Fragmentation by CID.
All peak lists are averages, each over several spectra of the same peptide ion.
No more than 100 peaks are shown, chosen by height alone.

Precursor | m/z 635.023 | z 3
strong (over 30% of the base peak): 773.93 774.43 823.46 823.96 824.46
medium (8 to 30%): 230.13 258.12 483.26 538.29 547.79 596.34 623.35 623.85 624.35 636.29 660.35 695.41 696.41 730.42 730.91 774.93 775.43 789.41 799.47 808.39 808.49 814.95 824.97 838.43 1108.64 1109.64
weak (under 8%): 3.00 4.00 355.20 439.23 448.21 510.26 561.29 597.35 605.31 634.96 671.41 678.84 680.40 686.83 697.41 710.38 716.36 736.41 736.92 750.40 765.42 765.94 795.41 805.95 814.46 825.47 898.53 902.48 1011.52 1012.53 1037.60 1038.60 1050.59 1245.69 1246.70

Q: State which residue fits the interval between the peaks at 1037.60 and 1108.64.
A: Observed 71.04, residue mass 71.04, matched to alanine (A).

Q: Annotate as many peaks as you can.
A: y3 at 355.20, y4 at 483.26, y5 at 596.34, y6 at 695.41, y7 at 808.49, y9 at 1037.60, y10 at 1108.64, y11 at 1245.69, y11 2+ at 623.35, y13 2+ at 730.42, y14 2+ at 773.93, y15 2+ at 823.46, b2 at 258.12, b7 at 795.41, y14-NH3 2+ at 765.42, y15-H2O 2+ at 814.46, y15-NH3 2+ at 814.95, a2 at 230.13, STLH internal at 439.23, y5 iso1 at 597.35, y11 2+ iso1 at 623.85, y11 2+ iso2 at 624.35, y6 iso1 at 696.41, y6 iso2 at 697.41, y13 2+ iso1 at 730.91, y14-NH3 2+ iso1 at 765.94, y14 2+ iso1 at 774.43, y14 2+ iso2 at 774.93, y14 2+ iso3 at 775.43, y15 2+ iso1 at 823.96, y15 2+ iso2 at 824.46, y15 2+ iso3 at 824.97, y9 iso1 at 1038.60, y10 iso1 at 1109.64, y11 iso1 at 1246.70

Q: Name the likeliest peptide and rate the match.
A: AWVSTLHATQLVLQAHK (99%)

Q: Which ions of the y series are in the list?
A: y3, y4, y5, y6, y7, y9, y10, y11, y13, y14 and y15.

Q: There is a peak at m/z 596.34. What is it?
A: mz=596.34; ion=y5; description=the last 5 residues (LQAHK), charge 1+